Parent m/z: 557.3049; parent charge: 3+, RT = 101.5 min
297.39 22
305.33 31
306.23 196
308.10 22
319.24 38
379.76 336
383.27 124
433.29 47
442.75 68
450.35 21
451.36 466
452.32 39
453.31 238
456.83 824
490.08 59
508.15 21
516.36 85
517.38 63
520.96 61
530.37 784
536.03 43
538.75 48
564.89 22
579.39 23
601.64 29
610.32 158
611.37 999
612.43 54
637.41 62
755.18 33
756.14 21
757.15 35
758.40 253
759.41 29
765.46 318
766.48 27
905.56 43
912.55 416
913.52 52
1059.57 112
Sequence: (+304.21)-QGFQFFC(+57.02)K(+304.21) [99%]
Elemental formula: C66[13C]14H118N14[15N]4O18S | Theoretical neutral mass: 1668.8943 Da | Precursor error: -0.9 ppm | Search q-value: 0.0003 | Source protein: Guanine nucleotide exchange factor VAV2 (VAV2, P52735) | Location: 488-495
Fragment ions: y(2)²⁺ = 306.23 | y(3)²⁺ = 379.76 | b(4)²⁺ = 383.27 | y(1) = 451.36 | y(1) iso1 = 452.32 | y(4)²⁺ = 453.31 | b(5)²⁺ = 456.83 | b(6)²⁺ = 530.37 | b(7)²⁺ = 610.32 | y(2) = 611.37 | y(2) iso1 = 612.43 | b(3) = 637.41 | y(3) = 758.40 | y(3) iso1 = 759.41 | b(4) = 765.46 | b(4) iso1 = 766.48 | y(4) = 905.56 | b(5) = 912.55 | b(5) iso1 = 913.52 | b(6) = 1059.57

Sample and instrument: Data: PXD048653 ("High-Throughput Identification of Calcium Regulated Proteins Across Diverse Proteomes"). The biological source of the sample is Homo sapiens. Sample details: strain: HEK293T; material: cell lysate, soluble fraction after heating; treatment: thermal gradient 42-62 °C (PISA); fraction: 3. For digestion, trypsin was used. Spectra were recorded on Orbitrap Eclipse using CID fragmentation. Fragment m/z values are accurate only to about 0.5.